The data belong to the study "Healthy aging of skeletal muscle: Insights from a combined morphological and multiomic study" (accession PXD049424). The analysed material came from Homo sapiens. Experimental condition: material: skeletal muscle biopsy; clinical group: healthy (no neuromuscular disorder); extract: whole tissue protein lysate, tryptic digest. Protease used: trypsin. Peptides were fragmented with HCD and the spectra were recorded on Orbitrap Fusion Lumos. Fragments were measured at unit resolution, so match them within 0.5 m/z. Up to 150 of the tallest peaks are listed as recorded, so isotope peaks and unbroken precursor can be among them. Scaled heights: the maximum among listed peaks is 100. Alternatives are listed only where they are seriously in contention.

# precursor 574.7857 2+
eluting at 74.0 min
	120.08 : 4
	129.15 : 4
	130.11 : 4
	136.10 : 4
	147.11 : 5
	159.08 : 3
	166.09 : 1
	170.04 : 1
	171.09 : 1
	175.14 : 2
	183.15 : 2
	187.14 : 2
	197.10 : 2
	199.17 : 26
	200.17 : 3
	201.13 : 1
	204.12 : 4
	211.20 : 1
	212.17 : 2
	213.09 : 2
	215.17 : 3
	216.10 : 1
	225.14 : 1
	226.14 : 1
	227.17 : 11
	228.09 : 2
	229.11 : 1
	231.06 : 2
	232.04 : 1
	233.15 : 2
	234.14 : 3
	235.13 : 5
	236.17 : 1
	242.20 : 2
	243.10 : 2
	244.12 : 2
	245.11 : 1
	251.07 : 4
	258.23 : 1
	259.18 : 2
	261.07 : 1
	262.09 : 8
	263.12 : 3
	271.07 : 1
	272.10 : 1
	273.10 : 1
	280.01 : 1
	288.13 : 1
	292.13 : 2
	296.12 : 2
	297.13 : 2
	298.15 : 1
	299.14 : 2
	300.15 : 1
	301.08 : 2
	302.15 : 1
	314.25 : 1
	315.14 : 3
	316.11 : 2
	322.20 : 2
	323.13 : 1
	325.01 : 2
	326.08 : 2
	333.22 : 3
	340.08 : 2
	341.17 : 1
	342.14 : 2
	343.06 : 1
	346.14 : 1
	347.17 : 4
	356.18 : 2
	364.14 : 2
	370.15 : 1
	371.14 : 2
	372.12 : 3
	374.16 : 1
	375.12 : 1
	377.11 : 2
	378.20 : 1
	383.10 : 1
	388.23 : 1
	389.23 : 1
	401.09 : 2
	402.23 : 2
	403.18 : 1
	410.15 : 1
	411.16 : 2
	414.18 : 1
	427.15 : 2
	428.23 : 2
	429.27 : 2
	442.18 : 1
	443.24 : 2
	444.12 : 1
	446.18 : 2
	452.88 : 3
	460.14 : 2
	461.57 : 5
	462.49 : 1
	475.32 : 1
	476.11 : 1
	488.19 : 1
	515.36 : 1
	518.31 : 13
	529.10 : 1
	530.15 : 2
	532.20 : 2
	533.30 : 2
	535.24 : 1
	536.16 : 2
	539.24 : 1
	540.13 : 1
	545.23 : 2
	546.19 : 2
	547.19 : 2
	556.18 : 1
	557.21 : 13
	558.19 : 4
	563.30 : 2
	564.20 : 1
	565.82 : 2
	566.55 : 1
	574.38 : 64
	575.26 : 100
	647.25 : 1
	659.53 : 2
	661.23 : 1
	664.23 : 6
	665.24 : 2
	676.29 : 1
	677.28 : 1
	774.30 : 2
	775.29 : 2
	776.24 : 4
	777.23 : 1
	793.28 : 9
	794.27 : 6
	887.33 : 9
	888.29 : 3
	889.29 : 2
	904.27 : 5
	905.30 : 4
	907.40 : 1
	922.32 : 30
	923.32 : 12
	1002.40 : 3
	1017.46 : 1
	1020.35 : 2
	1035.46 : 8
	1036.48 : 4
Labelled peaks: y1 147.11 | y2 262.09 | y3 377.11 | y5 664.23 | y6 793.28 | y7 922.32 | y7++ 461.57 | y8 1035.46 | y8++ 518.31 | b2 227.17 | b3 356.18 | b7 887.33 | b8 1002.40 | y1-H2O 129.15 | y5-NH3 647.25 | y6-H2O 775.29 | y6-NH3 776.24 | a2 199.17 | y5 M+1 665.24 | y6-NH3 M+1 777.23 | y6 M+1 794.27 | b7 M+1 888.29 | y7 M+1 923.32 | y8 M+1 1036.48
Putative IDs: {"LLEEMRDDK": "very strong"}
Elemental formula: C47H81N13O18S; Matched intensity: 30%; Protein match: Myosin-2 (MYH2, Q9UKX2); Species: Homo sapiens; Cleavage: one end was not made by the enzyme; Residues the ladder does not order: M5-R6